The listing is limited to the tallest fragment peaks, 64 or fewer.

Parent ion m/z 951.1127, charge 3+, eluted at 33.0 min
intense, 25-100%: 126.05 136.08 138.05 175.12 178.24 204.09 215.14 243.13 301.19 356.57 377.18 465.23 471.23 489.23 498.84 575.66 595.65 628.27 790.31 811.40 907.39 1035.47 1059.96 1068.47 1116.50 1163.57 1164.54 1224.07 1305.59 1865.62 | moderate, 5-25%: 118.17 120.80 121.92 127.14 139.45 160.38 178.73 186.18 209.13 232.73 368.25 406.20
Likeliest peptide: ELYTIISNHSHQTYEKVW[Oxidation]NDSDR
Confidence: unlikely, 35%
Measured neutral mass: 2850.316 Da
Peak identities: a2 (215.14), y17^2 (1059.96), y18^2 (1116.50), immonium Y (136.08), b4-18 (489.23), y6-18 (790.31), b2 (243.13), y1 (175.12), y8 (1035.47), y7 (907.39), y3 (377.18), y9 (1164.54), b3 (406.20)

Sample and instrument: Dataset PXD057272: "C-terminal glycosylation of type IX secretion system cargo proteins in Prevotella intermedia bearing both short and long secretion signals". Sample organism: Prevotella intermedia ATCC 25611 = DSM 20706. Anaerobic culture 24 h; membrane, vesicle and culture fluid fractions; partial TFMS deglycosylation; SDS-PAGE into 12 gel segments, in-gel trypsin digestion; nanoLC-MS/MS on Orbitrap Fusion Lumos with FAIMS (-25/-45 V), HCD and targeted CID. Recorded for this sample: strain: ATCC 25611; medium: brain-heart infusion and tryptic soy broth with hemin, vitamin K and cysteine; time: 24 h growth. The sample was digested using trypsin. Run on Orbitrap Fusion Lumos, fragmented with HCD.